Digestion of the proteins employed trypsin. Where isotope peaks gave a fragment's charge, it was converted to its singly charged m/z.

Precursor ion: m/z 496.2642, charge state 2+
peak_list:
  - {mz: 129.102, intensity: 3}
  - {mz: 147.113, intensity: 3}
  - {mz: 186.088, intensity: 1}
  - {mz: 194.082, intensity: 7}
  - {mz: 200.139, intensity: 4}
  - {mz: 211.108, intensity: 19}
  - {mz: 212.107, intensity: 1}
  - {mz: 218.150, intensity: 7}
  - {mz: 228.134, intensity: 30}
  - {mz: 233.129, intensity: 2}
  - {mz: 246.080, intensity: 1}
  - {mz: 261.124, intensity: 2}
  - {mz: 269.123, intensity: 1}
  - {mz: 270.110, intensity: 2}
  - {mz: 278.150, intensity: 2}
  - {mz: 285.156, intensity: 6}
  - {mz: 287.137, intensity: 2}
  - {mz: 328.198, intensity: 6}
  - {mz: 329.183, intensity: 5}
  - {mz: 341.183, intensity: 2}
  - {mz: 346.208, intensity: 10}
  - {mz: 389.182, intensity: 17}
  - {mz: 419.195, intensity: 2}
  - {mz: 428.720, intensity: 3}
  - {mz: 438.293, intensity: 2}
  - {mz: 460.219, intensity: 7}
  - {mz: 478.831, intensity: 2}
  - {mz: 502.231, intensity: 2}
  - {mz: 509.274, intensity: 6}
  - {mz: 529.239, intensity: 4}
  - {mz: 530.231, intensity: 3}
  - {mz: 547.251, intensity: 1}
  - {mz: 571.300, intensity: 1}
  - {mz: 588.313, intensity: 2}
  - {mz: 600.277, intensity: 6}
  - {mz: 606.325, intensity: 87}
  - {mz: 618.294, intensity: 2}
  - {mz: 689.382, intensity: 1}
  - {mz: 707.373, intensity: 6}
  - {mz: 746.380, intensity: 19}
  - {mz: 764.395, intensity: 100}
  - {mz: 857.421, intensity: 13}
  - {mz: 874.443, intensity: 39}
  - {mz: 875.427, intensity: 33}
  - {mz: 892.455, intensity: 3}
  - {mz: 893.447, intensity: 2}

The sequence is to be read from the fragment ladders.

Precursor m/z 496.2642, charge 2+, neutral mass 990.514 Da.

We read the y series from the C-terminus, starting from water plus a proton (19.018):
y1 147.113: +128.095 = K
y2 218.150: +71.037 = A
y3 346.208: +128.058 = Q
y4 509.274: +163.066 = Y
y5 606.325: +97.051 = P
y6 707.373: +101.048 = T
y7 764.395: +57.022 = G
y8 892.455: +128.060 = Q
Last y ion to whole peptide (MH+): 99.07 = V

Here is the b series, read from the N-terminus and starting from a proton (1.007):
b2 228.134: +227.127 = a gap (could be A + R, or L/I + N, or Q + V, in either order)
b3 285.156: +57.022 = G

Matched to VQGTPYQAK, 990.513 Da calc.

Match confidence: firm
Interpreted peaks:
147.113 → y1
218.150 → y2
346.208 → y3
509.274 → y4
606.325 → y5
707.373 → y6
764.395 → y7
892.455 → y8
228.134 → b2
285.156 → b3
129.102 → y1-H2O
328.198 → y3-H2O
329.183 → y3-NH3
746.380 → y7-H2O
874.443 → y8-H2O
875.427 → y8-NH3
211.108 → b2-NH3
200.139 → a2
186.088 → internal-QG
233.129 → internal-PY-CO
261.124 → internal-PY
269.123 → internal-QGT-H2O
287.137 → internal-QGT
389.182 → internal-PYQ
419.195 → internal-GTPY
460.219 → internal-PYQA